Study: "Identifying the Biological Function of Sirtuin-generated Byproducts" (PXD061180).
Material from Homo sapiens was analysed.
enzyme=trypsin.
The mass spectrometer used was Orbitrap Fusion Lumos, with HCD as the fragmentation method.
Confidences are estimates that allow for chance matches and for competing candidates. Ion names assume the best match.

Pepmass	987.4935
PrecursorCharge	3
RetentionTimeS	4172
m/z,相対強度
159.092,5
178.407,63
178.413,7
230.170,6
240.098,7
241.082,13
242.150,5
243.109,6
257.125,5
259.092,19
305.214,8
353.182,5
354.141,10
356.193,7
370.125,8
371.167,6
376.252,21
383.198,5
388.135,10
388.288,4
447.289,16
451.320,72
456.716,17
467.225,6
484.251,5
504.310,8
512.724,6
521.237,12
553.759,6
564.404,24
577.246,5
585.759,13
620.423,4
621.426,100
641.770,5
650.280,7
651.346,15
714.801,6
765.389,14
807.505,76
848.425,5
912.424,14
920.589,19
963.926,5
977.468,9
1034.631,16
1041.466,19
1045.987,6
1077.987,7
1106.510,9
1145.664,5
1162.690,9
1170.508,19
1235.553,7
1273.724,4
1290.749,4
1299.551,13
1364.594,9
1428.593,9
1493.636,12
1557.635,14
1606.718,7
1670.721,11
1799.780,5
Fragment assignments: {"y3": 621.426, "y4": 807.505, "y1": 451.320, "y2": 564.404, "b1": 376.252, "b8": 1170.508, "b7": 1041.466, "y5": 920.589, "internal-EE": 259.092, "y6": 1034.631, "b2": 447.289, "b4": 651.346, "b6": 912.424, "b11": 1557.635, "b5": 765.389, "b9": 1299.551, "internal-EE-H2O": 241.082, "b11-CH4SO": 1493.636, "b12": 1670.721, "internal-EEE": 388.135, "b7-CH4SO": 977.468, "b10": 1428.593, "y7": 1162.690, "b8-CH4SO": 1106.510, "b10-CH4SO": 1364.594, "internal-EEE-H2O": 370.125, "b3": 504.310, "cleaved tag": 305.214, "b12-CH4SO": 1606.718, "internal-QNL": 356.193, "b9-CH4SO": 1235.553, "internal-QN": 243.109, "internal-QQN": 371.167, "internal-QQ": 257.125, "b6-CH4SO": 848.425, "y7-NH3": 1145.664, "internal-LQQN": 484.251, "internal-LQ": 242.150, "imm(W)": 159.092, "y8": 1290.749, "y8-NH3": 1273.724}
Best candidate: [+304.2071]-AAGM[+15.9949]NM[+15.9949]EEEEELQQNLWGLK[+304.2071] (0.99)
Mods: a TMTpro tag on the N-terminus, oxidation on M4, oxidation on M6 and a TMTpro tag on K20
Theoretical neutral mass: 2959.4553 Da
Precursor mass error: +1.2 ppm
Intensity explained: 75%
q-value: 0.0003